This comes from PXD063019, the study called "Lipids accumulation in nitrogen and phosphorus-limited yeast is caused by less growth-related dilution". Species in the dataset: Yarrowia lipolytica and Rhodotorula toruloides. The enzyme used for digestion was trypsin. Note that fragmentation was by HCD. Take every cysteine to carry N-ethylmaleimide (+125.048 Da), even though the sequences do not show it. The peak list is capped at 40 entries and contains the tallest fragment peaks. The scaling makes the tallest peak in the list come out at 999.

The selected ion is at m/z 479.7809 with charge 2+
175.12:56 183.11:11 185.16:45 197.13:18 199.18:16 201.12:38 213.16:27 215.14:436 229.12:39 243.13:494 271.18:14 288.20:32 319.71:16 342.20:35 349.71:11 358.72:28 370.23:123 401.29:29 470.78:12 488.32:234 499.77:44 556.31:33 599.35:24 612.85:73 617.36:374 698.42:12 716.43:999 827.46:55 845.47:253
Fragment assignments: 175.12 y1 +R, 288.20 y2 +I, 401.29 y3 +I, 488.32 y4 +S, 617.36 y5 +E, 716.43 y6 +V, 358.72 y6²⁺, 845.47 y7 +E, 243.13 b2 +LE, 342.20 b3 +V, 271.18 y2-NH3, 599.35 y5-H2O, 698.42 y6-H2O, 349.71 y6-H2O²⁺, 827.46 y7-H2O, 215.14 a2, 470.78 precursor-H2O²⁺, 183.11 SI-H2O internal, 201.12 SI internal, 229.12 EV internal
Peptide matches:
1. LEVESIIR: 99%
PTMs: none
Molecular formula: C42H75N11O14
Calculated monoisotopic mass: 957.5495 Da
Intensity explained: 89%
Cleavages seen: 7 of 7
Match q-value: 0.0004
Observed mass: 957.547 Da
Stretches of unproven order: none